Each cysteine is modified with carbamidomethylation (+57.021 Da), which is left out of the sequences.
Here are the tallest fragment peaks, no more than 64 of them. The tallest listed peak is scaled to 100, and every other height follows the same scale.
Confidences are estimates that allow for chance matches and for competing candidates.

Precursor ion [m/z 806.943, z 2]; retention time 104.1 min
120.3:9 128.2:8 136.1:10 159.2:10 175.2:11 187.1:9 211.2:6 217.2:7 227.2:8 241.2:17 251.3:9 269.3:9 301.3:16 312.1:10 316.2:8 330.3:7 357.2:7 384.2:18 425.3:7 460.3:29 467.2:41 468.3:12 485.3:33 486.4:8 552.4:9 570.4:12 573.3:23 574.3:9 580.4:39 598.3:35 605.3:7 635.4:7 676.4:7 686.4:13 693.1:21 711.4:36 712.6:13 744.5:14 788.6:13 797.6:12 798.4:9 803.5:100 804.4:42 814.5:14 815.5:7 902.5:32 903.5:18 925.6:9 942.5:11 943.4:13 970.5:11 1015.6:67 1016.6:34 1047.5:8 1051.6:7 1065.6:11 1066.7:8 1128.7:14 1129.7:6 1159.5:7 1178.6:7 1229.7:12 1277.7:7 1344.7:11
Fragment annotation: 635.4 [y7], 803.5 [y9 +PA], 902.5 [y10 +V], 1015.6 [y11 +L], 1128.7 [y12 +I], 1229.7 [y13 +T], 1344.7 [y14 +D], 269.3 [b2 +[+42.0106]-LL], 384.2 [b3 +D], 485.3 [b4 +T], 598.3 [b5 +I], 711.4 [b6 +L], 217.2 [y2-NH3], 251.3 [b2-H2O], 467.2 [b4-H2O], 580.4 [b5-H2O], 128.2 [a1], 241.2 [a2], 570.4 [a5], 468.3 [b4-H2O iso1], 486.4 [b4 iso1], 712.6 [b6 iso1], 804.4 [y9 iso1], 903.5 [y10 iso1], 1016.6 [y11 iso1], 1129.7 [y12 iso1]
Likeliest peptide: [+42.0106]-LLDTILVPAAASGDSK (40%)
Measured neutral mass: 1611.871 Da

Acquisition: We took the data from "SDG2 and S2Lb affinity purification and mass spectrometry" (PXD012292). Derived from Arabidopsis thaliana. The sample: material: seedlings; time: 10 days old. Proteolytic enzyme: trypsin. Instrument: Orbitrap Fusion. Fragment tolerance: 0.5 m/z.